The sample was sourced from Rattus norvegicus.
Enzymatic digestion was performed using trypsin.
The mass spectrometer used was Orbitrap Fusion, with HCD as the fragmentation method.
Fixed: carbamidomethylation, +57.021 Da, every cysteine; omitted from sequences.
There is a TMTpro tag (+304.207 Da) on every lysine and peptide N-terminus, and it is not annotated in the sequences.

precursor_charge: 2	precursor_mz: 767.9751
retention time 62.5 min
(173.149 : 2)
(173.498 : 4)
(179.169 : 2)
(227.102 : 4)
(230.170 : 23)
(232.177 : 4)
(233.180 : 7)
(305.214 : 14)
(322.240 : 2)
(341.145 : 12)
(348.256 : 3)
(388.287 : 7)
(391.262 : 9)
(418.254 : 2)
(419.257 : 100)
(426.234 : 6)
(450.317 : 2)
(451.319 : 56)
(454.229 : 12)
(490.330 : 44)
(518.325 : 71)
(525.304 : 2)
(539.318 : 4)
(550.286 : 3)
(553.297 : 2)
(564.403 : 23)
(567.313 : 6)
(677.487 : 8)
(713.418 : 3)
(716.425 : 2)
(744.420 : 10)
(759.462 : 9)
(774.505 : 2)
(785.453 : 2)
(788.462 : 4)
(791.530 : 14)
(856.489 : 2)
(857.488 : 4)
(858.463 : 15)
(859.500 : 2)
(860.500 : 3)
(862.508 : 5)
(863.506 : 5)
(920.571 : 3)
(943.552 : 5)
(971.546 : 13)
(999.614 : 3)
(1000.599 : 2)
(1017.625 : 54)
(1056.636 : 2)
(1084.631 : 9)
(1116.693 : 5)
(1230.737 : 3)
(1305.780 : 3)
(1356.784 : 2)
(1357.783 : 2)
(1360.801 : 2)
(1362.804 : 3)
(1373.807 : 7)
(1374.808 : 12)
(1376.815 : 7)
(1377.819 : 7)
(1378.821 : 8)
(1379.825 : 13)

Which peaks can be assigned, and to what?
227.102: internal PE
305.214: tag ion
341.145: internal PEN
391.262: a1
419.257: b1
451.319: y1
454.229: internal PENL
490.330: a2
518.325: b2
564.403: y2
567.313: internal PENLL
677.487: y3
716.425: a4
744.420: b4
759.462: precursor-NH3(2+)
774.505: y4-NH3
791.530: y4
858.463: b5
920.571: y5
943.552: a6
971.546: b6
999.614: y6-H2O
1000.599: y6-NH3
1017.625: y6
1056.636: a7
1084.631: b7
1116.693: y7

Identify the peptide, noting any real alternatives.
- NVPENLLK - confident

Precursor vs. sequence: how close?
The error is -1.3 ppm, given a calculated m/z of 767.9761.

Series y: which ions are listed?
y1, y2, y3, y4, y5, y6 and y7.

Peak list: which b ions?
b1, b2, b4, b5, b6 and b7.

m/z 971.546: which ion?
The ion b6 gives the peak at m/z 971.546; it corresponds to the first 6 residues (NVPENL), charge 1+.